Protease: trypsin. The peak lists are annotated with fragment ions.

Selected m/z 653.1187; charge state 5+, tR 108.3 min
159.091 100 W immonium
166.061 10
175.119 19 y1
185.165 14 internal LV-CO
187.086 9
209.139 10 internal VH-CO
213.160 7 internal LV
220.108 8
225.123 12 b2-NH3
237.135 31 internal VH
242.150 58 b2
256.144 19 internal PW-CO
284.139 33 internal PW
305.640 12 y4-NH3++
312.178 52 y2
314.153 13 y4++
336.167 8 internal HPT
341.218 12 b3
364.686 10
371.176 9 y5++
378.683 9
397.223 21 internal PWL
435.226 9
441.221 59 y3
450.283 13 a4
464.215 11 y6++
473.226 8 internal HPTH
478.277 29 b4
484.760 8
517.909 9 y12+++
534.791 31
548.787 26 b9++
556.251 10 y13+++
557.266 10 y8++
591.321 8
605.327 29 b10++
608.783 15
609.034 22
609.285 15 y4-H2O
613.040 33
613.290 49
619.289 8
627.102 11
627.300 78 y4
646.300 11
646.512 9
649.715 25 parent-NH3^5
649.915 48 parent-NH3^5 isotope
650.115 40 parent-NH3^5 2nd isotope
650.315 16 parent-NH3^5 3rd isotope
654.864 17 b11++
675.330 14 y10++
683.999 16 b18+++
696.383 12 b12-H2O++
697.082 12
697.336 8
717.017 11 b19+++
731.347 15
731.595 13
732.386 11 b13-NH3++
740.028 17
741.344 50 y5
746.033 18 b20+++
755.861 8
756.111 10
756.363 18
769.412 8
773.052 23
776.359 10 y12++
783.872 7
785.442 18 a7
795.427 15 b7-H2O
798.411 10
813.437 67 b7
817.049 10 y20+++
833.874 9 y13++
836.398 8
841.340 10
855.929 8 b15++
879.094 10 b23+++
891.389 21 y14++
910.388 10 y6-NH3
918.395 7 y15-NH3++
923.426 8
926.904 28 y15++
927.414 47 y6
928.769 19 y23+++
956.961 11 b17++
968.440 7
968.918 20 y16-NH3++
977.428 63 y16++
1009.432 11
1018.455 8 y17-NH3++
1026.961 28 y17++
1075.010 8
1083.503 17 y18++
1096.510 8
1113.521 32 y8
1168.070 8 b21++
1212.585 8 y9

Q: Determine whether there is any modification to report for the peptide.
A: No, nothing to report.

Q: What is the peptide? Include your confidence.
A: IQVHPTHPWLVTADDSDHVSVWNWEHR, 0.99

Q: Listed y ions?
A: y1, y2, y3, y4, y5, y6, y8, y9, y10, y12, y13, y14, y15, y16, y17, y18, y20 and y23.

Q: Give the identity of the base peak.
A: m/z 159.091, ion W immonium, the immonium ion of tryptophan.

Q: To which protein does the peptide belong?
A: Transducin/WD40 repeat-like superfamily protein (TWD40-2, F4KIH8), residues 17 to 43 (shared; other genes: 4).

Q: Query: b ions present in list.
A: b2, b3, b4, b7, b9, b10, b11, b15, b17, b18, b19, b20, b21 and b23.